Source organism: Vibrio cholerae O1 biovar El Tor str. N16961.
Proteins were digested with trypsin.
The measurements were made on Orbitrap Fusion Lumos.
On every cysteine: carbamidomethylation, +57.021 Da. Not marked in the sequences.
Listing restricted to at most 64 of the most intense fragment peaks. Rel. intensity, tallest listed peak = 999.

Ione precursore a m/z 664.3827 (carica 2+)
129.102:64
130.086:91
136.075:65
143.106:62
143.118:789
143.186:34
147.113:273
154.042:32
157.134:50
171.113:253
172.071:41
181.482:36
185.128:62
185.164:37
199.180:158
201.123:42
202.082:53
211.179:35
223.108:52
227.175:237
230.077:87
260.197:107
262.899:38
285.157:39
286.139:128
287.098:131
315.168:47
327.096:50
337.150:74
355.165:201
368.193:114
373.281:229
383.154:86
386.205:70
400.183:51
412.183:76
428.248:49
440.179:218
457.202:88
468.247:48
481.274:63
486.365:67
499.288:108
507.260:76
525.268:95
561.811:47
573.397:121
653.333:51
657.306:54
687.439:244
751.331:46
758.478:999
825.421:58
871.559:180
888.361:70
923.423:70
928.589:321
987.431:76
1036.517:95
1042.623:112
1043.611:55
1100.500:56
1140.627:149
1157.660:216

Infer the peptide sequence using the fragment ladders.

Precursor: m/z 664.3827; charge: 2+; neutral mass: 1326.751 Da.

Start at 19.018 (water plus a proton) and follow the y series from the C-terminus:
y1 147.113: +128.095 = K
y2 260.197: +113.084 = L/I
y3 373.281: +113.084 = L/I
y4 486.365: +113.084 = L/I
y5 573.397: +87.032 = S
y6 687.439: +114.042 = N
y7 758.478: +71.039 = A
y8 871.559: +113.081 = L/I
y9 928.589: +57.030 = G
y10 1042.623: +114.034 = N
y11 1157.660: +115.037 = D
Gap between the last y ion and the whole peptide (MH+): 170.10 = maybe A + V, or G + L/I; order not shown

b ladder (N-terminus first), start = proton (1.007):
b2 171.113: +170.106 = maybe A + V, or G + L/I; order not shown
b3 286.139: +115.026 = D
b4 400.183: +114.044 = N
b5 457.202: +57.019 = G

Together the steps give [170.106]DNGLANSLLLK, with each open stretch written as its mass. I and L are not distinguished.

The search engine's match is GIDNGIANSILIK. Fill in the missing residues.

170.106 = GI (calculated 170.106)
Whole peptide: calculated 1326.751 Da, measured 1326.751.

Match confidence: 99%
Ion assignments: 147.113: y1, 260.197: y2, 373.281: y3, 486.365: y4, 573.397: y5, 687.439: y6, 758.478: y7, 871.559: y8, 928.589: y9, 1042.623: y10, 1157.660: y11, 171.113: b2, 286.139: b3, 400.183: b4, 457.202: b5, 129.102: y1-H2O, 130.086: y1-NH3, 1140.627: y11-NH3, 383.154: b4-NH3, 440.179: b5-NH3, 143.118: a2, 157.134: internal IA-CO, 172.071: internal NG, 185.128: internal IA, 199.180: internal IL-CO, 201.123: internal SI, 202.082: internal NS, 227.175: internal IL, 230.077: internal DN, 285.157: internal NGI, 287.098: internal DNG, 315.168: internal NSI, 386.205: internal IANS, 428.248: internal NSIL